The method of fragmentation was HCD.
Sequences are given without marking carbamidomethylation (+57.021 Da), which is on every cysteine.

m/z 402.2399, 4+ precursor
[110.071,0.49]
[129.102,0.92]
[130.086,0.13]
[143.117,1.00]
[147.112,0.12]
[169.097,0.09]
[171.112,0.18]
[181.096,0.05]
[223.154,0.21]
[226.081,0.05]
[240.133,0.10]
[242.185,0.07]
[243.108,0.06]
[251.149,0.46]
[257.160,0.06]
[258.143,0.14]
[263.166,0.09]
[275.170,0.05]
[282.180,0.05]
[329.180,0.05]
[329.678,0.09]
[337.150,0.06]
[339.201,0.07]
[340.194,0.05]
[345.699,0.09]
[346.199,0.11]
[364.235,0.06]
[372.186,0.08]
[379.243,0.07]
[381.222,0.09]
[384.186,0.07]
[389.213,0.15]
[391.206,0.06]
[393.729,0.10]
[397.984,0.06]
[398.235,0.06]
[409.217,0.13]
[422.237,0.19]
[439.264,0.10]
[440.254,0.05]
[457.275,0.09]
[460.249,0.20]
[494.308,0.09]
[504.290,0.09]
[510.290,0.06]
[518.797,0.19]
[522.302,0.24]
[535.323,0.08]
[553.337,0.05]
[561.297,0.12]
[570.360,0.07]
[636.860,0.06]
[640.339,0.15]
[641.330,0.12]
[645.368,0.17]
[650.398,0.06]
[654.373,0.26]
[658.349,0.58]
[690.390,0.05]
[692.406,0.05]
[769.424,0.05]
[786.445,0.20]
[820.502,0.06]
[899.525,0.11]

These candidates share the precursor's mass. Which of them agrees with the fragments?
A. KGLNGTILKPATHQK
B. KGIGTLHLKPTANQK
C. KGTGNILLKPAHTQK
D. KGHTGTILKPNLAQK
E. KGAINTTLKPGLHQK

Result: B, KGIGTLHLKPTANQK. Counting the matched b and y ions gives 3 for A, 16 for B, 2 for C, 2 for D and 5 for E.

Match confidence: 99%
Identified fragments:
mz,ion
143.117,int. GI-CO
129.102,y1-H2O
658.349,y6
110.071,imm H
251.149,int. LH
654.373,y12²⁺
223.154,int. LH-CO
460.249,y4
786.445,y7
518.797,y9²⁺
171.112,int. GI
645.368,y12-H2O²⁺
640.339,y6-H2O
389.213,y3
258.143,y2-NH3
130.086,y1-NH3
409.217,int. GTLH
561.297,y5
147.112,y1
346.199,y9³⁺
899.525,y8
439.264,b5-H2O
393.729,y7²⁺
329.678,y6²⁺
345.699,b7-NH3²⁺
169.097,b2-NH3
457.275,b5
372.186,y3-NH3
242.185,int. LK
339.201,b4-NH3
379.243,int. HLK
384.186,int. PTAN
570.360,b6
257.160,y2-H2O
398.235,int. KPTA
820.502,b8
364.235,int. LHL
397.984,prec-NH3⁴⁺
243.108,int. NQ
553.337,b6-NH3
769.424,y7-NH3
282.180,b3-NH3
275.170,y2
440.254,b5-NH3
690.390,b7-NH3
329.180,int. GIGT